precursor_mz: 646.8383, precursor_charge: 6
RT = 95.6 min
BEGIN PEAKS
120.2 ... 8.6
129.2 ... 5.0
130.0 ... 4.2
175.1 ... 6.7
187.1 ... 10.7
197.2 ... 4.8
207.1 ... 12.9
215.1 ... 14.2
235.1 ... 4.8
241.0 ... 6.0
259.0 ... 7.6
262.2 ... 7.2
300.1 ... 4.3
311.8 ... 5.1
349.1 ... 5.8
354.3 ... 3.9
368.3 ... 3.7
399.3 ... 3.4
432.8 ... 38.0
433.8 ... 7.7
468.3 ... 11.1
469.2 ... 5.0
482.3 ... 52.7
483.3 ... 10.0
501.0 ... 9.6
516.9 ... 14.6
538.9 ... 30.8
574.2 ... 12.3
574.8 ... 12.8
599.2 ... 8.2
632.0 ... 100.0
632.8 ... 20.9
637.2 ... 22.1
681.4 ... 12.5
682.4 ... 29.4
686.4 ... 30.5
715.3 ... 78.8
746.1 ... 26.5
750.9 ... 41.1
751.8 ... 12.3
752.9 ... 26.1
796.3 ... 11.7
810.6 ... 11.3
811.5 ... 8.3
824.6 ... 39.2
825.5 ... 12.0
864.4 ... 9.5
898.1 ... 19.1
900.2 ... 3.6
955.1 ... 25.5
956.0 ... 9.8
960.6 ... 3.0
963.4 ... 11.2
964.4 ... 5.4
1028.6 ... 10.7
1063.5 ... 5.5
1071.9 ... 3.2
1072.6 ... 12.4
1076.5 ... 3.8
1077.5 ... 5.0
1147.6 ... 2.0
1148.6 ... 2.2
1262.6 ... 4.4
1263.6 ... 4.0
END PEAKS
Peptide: SGLRHAIEVLADVEEISFNFFHSEDVVRHPVVAR selected as M+1 - about even; alternatively SGLRHAIEVLADVEEISFN[Deamidated]FFHSEDVVRHPVVAR - less likely
Precursor neutral mass: 3874.986 Da (M+1 peak)
Matched peaks for the leading candidate:
m/z 120.2: imm F
m/z 175.1: y1
m/z 311.8: b6++
m/z 368.3: b7++
m/z 432.8: b8++
m/z 482.3: b9++
m/z 516.9: y9++
m/z 538.9: b10++
m/z 574.2: b11++ or y10++
m/z 632.0: b12++
m/z 681.4: b13++
m/z 682.4: y12++
m/z 686.4: y17+++
m/z 715.3: y18+++
m/z 746.1: b14++
m/z 750.9: y13++
m/z 752.9: y19+++
m/z 810.6: b15++
m/z 824.6: y14++
m/z 864.4: b8
m/z 898.1: y15++
m/z 955.1: y16++
m/z 963.4: b9
m/z 964.4: b9 isotope
m/z 1028.6: y17++
m/z 1076.5: b10
m/z 1262.6: b12
m/z 1263.6: b12 isotope

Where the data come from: Digestion protease: trypsin. MS2 spectra: HCD, acquired on Orbitrap Fusion. MS2 resolution: low (0.5 m/z tolerance).